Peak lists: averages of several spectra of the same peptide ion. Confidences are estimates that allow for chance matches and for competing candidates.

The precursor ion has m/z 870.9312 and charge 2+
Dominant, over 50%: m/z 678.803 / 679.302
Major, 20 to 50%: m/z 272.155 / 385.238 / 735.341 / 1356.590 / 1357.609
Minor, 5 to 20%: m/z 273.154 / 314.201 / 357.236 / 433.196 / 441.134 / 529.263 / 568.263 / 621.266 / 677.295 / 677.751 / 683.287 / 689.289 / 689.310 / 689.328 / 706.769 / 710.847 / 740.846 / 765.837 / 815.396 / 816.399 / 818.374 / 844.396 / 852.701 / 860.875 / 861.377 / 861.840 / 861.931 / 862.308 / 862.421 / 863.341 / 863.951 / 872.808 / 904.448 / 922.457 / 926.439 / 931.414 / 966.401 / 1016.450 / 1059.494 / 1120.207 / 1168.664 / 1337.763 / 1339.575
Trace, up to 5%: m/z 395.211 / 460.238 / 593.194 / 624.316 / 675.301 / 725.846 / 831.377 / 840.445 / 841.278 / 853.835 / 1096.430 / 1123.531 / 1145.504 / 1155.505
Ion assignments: y_3 +EER = 433.196, y_6 +PVW = 815.396, y_9 +SQD = 1145.504, y_11 +PN = 1356.590, y_11 2+ = 678.803, y_12 2+ +I = 735.341, b_3 +TAV = 272.155, b_4 +I = 385.238, b_9 = 926.439, y_10-H2O 2+ = 621.266, y_11-NH3 = 1339.575, b_3 isotope = 273.154, y_11 2+ isotope = 679.302, y_11 isotope = 1357.609
Match: TAVIPNSQDPVWEER (0.90)
Formula: C76H117N21O26
Explained intensity: 52%
Backbone bonds with an ion: 5 of 14

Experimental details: The sample comes from Zea mays. The experiment used CID for fragmentation.